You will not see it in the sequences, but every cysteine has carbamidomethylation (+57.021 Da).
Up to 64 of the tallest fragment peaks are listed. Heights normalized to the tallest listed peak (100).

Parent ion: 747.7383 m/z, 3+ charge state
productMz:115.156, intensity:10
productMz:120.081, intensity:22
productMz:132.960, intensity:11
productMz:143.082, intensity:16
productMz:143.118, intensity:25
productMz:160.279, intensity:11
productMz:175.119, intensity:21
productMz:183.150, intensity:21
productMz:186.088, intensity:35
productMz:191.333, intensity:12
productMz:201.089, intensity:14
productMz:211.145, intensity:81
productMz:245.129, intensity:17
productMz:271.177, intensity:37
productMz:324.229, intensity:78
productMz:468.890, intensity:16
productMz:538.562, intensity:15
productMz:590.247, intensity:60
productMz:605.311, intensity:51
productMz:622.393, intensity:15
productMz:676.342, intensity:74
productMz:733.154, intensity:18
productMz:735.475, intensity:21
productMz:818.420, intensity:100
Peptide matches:
* AGGIPLILPFTEDVAAAAEMVR [probable]
Modifications: none; Calculated monoisotopic mass: 2240.1875 Da; Precursor mass error: +2.5 ppm; Matched intensity: 80%; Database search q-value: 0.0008; Neutral mass: 2240.193 Da; Residues the ladder does not order: A1-G3, I4-I7, P9-V14, A18-V21
Annotated peaks:
productMz:115.156, intensity:10, annotation:unassigned
productMz:120.081, intensity:22, annotation:Imm-F
productMz:132.960, intensity:11, annotation:unassigned
productMz:143.082, intensity:16, annotation:internal AA
productMz:143.118, intensity:25, annotation:unassigned
productMz:160.279, intensity:11, annotation:unassigned
productMz:175.119, intensity:21, annotation:y1
productMz:183.150, intensity:21, annotation:internal IP-CO
productMz:186.088, intensity:35, annotation:b3
productMz:191.333, intensity:12, annotation:unassigned
productMz:201.089, intensity:14, annotation:internal AE
productMz:211.145, intensity:81, annotation:internal IP
productMz:245.129, intensity:17, annotation:internal PF
productMz:271.177, intensity:37, annotation:unassigned
productMz:324.229, intensity:78, annotation:internal IPL
productMz:468.890, intensity:16, annotation:unassigned
productMz:538.562, intensity:15, annotation:unassigned
productMz:590.247, intensity:60, annotation:internal PFTED
productMz:605.311, intensity:51, annotation:y5
productMz:622.393, intensity:15, annotation:b7
productMz:676.342, intensity:74, annotation:y6
productMz:733.154, intensity:18, annotation:unassigned
productMz:735.475, intensity:21, annotation:b8
productMz:818.420, intensity:100, annotation:y8

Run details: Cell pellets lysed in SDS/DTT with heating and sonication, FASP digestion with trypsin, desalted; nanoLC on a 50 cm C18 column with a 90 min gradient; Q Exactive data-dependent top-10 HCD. Conditions of this sample: material: cell pellet. The sample was digested using trypsin. The measurements were made on Q Exactive.